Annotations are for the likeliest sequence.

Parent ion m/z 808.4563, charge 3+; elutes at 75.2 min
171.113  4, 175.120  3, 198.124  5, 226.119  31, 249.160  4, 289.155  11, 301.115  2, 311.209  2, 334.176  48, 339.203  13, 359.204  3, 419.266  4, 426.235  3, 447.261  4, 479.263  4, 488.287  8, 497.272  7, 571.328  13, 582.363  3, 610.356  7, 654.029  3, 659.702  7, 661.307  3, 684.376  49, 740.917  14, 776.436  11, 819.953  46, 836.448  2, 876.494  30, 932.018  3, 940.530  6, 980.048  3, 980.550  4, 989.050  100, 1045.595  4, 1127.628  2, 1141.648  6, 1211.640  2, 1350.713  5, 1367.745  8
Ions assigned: y1 +R at 175.120, y3 +PS at 359.204, y10 at 1141.648, y10^2+ at 571.328, y12 +PE at 1367.745, y12^2+ at 684.376, y13^2+ +L at 740.917, y14^2+ +A at 776.436, y15^2+ +S at 819.953, y16^2+ +I at 876.494, y17^2+ +Q at 940.530, y18^2+ +P at 989.050, y19^2+ +L at 1045.595, b2 +GL at 171.113, b3 +Y at 334.176, b4 +L at 447.261, y12-NH3 at 1350.713, y17-NH3^2+ at 932.018, y18-H2O^2+ at 980.048, a4 at 419.266, int PQ-CO at 198.124, int PQ at 226.119, int LPQ at 339.203, int PQIS at 426.235, int PQISA at 497.272, int PQISAL at 610.356, y18-H2O^2+ iso1 at 980.550
Matches:
1. GLYLPQISALPEPTFLAPRPSR (prob. 99%)
Mods: none; Formula: C113H179N29O30; Theoretical neutral mass: 2422.3373 Da; Explained intensity: 89%; Neutral mass: 2422.347 Da; Order not shown by the fragments: G1-L2, P11-E12, P13-R19, P20-S21

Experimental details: The sample under study is from Verticillium dahliae JR2. Recorded for this sample: strain: JR2; material: mycelium; medium: simulated xylem medium (liquid); time: 2 days. The peptides come from proteins digested with trypsin. Acquired on Q Exactive HF with HCD.